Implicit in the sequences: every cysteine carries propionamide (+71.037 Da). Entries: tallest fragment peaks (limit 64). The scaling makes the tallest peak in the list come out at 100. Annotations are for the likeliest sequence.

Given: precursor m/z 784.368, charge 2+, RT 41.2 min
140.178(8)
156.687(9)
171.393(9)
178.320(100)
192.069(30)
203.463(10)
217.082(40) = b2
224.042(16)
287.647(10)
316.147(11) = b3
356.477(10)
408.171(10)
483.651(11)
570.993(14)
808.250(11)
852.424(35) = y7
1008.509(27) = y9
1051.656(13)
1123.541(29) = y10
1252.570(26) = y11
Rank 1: SEVEDGVYDQLSAR
Reliability: 90%
Modified residues: none; Calculated mass: 1566.7162 Da; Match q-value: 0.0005; Neutral mass: 1566.721 Da; Residues the ladder does not order: S1-E2, G6-V7, Y8-R14

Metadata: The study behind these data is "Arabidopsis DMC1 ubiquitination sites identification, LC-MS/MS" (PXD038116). Sample conditions: organism: Arabidopsis thaliana; material: recombinant DMC1 protein purified from Escherichia coli; treatment: in vitro ubiquitination assay. Proteins were subjected to digestion with trypsin. Acquisition instrument: Orbitrap Fusion Lumos.